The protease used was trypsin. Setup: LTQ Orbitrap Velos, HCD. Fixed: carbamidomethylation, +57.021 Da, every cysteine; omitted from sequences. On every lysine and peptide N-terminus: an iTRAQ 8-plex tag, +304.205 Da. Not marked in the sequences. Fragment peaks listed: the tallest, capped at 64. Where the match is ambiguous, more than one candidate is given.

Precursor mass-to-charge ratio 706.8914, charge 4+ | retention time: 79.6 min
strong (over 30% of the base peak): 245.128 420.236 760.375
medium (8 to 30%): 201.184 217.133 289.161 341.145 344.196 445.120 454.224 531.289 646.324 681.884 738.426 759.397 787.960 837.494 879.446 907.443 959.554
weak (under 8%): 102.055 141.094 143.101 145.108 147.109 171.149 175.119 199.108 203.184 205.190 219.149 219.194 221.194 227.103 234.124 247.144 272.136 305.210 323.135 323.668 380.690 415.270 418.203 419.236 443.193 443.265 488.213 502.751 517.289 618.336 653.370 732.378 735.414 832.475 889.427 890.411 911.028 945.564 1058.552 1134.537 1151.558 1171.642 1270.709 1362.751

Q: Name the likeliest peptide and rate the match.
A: DPENFPFVVLGNKIDLENR
Confidence in the match: near certain
Not ruled out: nothing close

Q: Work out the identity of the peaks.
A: 102.06 immonium E, 175.12 y1, 199.11 internal PE-CO, 217.13 internal FP-CO, 219.15 internal FV-CO, 227.10 internal PE, 245.13 internal FP, 247.14 internal FV, 272.14 y2-NH3, 289.16 y2, 305.21 tag ion, 323.14 internal PEN-H2O, 341.15 internal PEN, 344.20 internal PFV, 418.20 y3, 420.24 b1, 443.27 internal PFVV, 488.21 internal PENF, 517.29 b2, 531.29 y4, 618.34 a3, 653.37 y8(2+), 681.88 y9(2+), 732.38 a4, 738.43 y10(2+), 759.40 y6, 760.38 b4, 787.96 y11(2+), 837.49 y12(2+), 879.45 a5, 889.43 b5-H2O, 890.41 b5-NH3, 907.44 b5, 911.03 y13(2+), 959.55 y14(2+), 1134.54 b7-NH3, 1151.56 b7, 1362.75 y9

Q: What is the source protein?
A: Ras-related protein Rab-7a (Rab7a, P09527, Rattus norvegicus), residues 114 to 132; number of other genes with the same peptide: 1.

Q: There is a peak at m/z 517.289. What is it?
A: m/z 517.289 represents b2, namely the first 2 residues (DP), charge 1+.

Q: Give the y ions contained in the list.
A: y1, y2, y3, y4, y6, y8, y9, y10, y11, y12, y13 and y14.